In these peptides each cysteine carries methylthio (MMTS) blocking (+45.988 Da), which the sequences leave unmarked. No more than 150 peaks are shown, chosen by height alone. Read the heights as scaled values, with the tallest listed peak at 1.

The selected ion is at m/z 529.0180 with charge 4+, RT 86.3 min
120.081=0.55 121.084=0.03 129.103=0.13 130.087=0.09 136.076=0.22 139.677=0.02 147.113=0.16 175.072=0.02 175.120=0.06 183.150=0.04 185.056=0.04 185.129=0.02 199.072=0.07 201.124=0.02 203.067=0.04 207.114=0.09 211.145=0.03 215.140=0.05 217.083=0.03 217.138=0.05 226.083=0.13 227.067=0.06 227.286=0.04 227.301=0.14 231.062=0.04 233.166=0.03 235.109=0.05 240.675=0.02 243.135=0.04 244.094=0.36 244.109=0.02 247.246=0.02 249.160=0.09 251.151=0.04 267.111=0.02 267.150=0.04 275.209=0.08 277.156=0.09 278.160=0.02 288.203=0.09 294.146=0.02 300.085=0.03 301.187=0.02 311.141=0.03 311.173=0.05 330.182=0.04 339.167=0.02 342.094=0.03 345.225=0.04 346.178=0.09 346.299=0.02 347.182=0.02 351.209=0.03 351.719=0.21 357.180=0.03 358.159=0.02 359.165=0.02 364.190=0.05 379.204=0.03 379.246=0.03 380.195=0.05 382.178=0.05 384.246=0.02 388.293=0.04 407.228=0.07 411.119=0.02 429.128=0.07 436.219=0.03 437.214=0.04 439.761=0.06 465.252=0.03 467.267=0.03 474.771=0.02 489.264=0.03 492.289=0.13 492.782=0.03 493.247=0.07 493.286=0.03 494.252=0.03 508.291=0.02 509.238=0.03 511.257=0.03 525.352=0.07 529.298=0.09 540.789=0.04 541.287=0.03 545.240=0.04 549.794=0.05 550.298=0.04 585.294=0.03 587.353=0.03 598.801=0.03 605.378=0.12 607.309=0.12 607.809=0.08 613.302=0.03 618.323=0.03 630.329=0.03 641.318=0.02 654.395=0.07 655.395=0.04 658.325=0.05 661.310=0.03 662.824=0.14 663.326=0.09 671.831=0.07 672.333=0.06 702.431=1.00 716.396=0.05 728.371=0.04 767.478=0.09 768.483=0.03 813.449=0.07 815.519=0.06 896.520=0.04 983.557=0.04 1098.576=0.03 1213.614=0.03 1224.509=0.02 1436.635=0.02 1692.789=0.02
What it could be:
1. YLSFFLEDDSELEHIKK 99%
PTMs: none
Monoisotopic mass: 2112.0415 Da
Mass error: +0.6 ppm
What each peak is:
immonium F	120.081
immonium F isotope	121.084
y1-H2O	129.103
y1-NH3	130.087
immonium Y	136.076
y1	147.113
a2	249.160
y2	275.209
b2	277.156
b2 isotope	278.160
b3-H2O	346.178
b3-H2O isotope	347.182
b3	364.190
int(HIK)	379.246
int(LEH)	380.195
int(SFF)	382.178
y6²⁺	384.246
y3	388.293
y7-H2O²⁺	439.761
b4-H2O	493.247
b4-H2O isotope	494.252
int(EHIK)	508.291
int(ELEH)	509.238
b4	511.257
y4	525.352
y9-H2O²⁺	540.789
y9-H2O²⁺ isotope	541.287
y9²⁺	549.794
y9²⁺ isotope	550.298
y10-NH3²⁺	598.801
y10²⁺	607.309
y10²⁺ isotope	607.809
a5	630.329
y5	654.395
y5 isotope	655.395
b5	658.325
y11-H2O²⁺	662.824
y11-H2O²⁺ isotope	663.326
y11²⁺	671.831
y11²⁺ isotope	672.333
y12²⁺	728.371
y6	767.478
y6 isotope	768.483
y7	896.520
y8	983.557
y9	1098.576
y10	1213.614

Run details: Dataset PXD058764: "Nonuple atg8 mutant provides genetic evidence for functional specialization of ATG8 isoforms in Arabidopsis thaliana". Sample species: Arabidopsis thaliana. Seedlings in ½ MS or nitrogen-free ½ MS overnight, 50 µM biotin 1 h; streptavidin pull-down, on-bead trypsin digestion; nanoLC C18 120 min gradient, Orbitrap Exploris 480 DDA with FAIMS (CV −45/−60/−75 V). Sample conditions: strain: Col-0; material: seedlings, 7-day-old; extract: streptavidin pull-down of biotinylated proteins, on-bead trypsin digest. Digested with trypsin. Fragmentation: HCD; instrument: Orbitrap Exploris 480.